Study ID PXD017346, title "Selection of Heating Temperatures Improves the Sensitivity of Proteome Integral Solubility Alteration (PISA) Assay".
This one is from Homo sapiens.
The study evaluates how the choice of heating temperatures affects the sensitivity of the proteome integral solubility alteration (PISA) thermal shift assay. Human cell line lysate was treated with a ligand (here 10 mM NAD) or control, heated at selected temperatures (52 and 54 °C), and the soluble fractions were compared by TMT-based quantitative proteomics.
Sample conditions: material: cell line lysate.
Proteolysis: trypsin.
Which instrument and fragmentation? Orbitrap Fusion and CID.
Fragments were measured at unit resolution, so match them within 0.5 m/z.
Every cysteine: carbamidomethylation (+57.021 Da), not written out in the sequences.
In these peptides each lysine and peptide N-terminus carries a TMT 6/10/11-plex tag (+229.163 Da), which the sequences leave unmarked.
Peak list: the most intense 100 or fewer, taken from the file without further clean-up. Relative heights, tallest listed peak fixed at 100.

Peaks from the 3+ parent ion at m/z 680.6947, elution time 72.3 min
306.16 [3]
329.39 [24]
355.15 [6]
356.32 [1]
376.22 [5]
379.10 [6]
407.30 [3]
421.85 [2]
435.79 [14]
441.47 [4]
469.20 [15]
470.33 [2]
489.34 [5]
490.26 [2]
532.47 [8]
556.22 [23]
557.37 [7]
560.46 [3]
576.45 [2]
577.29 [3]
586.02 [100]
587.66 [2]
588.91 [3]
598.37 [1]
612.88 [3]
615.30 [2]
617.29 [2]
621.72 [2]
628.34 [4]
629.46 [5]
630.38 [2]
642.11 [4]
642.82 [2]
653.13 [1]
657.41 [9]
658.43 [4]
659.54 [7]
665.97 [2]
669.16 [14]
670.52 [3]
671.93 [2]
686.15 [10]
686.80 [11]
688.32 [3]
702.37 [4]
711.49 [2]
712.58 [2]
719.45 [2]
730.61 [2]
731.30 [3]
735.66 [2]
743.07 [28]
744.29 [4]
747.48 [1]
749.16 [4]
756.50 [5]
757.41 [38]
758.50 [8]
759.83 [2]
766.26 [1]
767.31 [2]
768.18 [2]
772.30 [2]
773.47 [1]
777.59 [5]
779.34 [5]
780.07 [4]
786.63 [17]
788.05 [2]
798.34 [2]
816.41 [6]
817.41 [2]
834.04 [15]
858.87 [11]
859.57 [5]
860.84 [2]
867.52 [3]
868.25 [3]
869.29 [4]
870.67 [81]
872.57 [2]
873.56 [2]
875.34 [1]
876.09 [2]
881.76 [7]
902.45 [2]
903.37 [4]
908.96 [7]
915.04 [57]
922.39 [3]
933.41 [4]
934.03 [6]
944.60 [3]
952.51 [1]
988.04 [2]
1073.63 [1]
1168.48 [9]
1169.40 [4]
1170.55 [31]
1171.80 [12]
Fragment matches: 306.16 is y2, 469.20 is y3, 556.22 is y4, 669.16 is y5, 816.41 is y6, 944.60 is y7, 1170.55 is y9, 586.02 is y9(2+), 628.34 is b4, 757.41 is b5, 870.67 is b6, 435.79 is b6(2+), 686.80 is b10(2+), 743.07 is b11(2+), 786.63 is b12(2+), 858.87 is b13-H2O(2+), 470.33 is y3 isotope, 758.50 is b5 isotope, 817.41 is y6 isotope
Potential peptides:
* DVLAEIPEQFLSYMR 99%
Modified residues: only the fixed ones; Monoisotopic mass: 2039.0601 Da; Share of listed intensity explained: 53%; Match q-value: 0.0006; From protein: Copine-8 (CPNE8, Q86YQ8); Residues: 526-540; Residues the ladder does not order: D1-A4, P7-E8, M14-R15